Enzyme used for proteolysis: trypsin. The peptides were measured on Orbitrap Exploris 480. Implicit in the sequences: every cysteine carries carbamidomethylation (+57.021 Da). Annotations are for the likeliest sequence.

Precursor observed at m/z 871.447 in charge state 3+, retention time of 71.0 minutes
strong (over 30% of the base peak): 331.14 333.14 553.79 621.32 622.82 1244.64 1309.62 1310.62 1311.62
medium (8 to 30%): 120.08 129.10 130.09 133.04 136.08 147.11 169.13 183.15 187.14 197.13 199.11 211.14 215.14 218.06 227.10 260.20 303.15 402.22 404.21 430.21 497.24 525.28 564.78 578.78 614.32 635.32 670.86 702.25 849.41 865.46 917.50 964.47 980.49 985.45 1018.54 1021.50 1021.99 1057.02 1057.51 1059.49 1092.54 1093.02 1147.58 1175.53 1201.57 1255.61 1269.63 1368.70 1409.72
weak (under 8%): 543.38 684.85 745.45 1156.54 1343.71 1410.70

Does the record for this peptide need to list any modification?
Yes: oxidation on M5.

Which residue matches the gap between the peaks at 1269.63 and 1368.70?
Delta = 99.07; match: valine (V) (residue mass 99.07).

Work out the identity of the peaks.
y1 +K = 147.11, y2 +L = 260.20, y3^2 +L = 187.14, y5 +VA = 543.38, y7 +SD = 745.45, y9 +GD = 917.50, y10 +T = 1018.54, y11 +E = 1147.58, y12 +P = 1244.64, y12^2 = 622.82, y13 +V = 1343.71, b2 +IP = 211.14, b10^2 = 525.28, b11^2 +G = 553.79, b12 +Y = 1269.63, b12^2 = 635.32, b13 +V = 1368.70, b13^2 = 684.85, y1-H2O = 129.10, y1-NH3 = 130.09, a2 = 183.15, imm. Y = 136.08

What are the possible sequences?
* IPVAM[Oxidation]AIAHEGYVPETGDSDVALLK, near certain

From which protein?
Coagulation factor VIIi (A0A8C4HB75), residues 281 to 305; it is shared, with other genes numbering 7.

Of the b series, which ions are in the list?
b2, b10, b11, b12 and b13.

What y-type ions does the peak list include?
y1, y2, y3, y5, y7, y9, y10, y11, y12 and y13.